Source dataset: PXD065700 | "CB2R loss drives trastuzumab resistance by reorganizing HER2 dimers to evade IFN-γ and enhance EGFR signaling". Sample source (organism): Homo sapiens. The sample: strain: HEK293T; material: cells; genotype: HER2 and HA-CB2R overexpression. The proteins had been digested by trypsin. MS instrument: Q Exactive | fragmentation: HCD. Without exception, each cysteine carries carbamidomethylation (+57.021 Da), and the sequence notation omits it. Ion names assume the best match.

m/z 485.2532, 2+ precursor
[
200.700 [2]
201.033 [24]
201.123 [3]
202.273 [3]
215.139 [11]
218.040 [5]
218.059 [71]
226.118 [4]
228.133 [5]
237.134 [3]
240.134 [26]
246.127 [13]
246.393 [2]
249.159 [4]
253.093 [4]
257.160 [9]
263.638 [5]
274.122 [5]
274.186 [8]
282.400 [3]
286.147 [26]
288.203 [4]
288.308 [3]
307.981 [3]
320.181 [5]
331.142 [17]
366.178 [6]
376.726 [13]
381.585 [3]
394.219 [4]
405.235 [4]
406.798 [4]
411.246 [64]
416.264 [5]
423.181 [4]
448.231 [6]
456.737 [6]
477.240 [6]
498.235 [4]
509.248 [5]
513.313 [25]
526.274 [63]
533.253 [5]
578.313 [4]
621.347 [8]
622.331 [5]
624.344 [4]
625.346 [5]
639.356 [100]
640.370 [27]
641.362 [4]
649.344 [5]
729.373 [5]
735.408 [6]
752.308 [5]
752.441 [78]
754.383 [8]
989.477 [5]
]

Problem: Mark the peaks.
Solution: b2 at 218.059, int(HV) at 237.134, int(CL-CO) at 246.127, int(DH) at 253.093, y2-NH3 at 257.160, y4(2+) at 263.638, int(CL) at 274.122, y2 at 274.186, y5(2+) at 320.181, b3 at 331.142, int(LDH) at 366.178, y6(2+) at 376.726, y3-NH3 at 394.219, y3 at 411.246, y7-NH3(2+) at 448.231, y7(2+) at 456.737, y4-NH3 at 509.248, y4 at 526.274, y5-H2O at 621.347, y5-NH3 at 622.331, y5 at 639.356, y6-NH3 at 735.408, y6 at 752.441

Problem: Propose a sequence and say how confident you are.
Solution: GCLLDHVR [confident]

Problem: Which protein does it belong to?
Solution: Receptor tyrosine-protein kinase erbB-2 (ERBB2, P04626), residues 804 to 811.

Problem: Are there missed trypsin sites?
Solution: None present.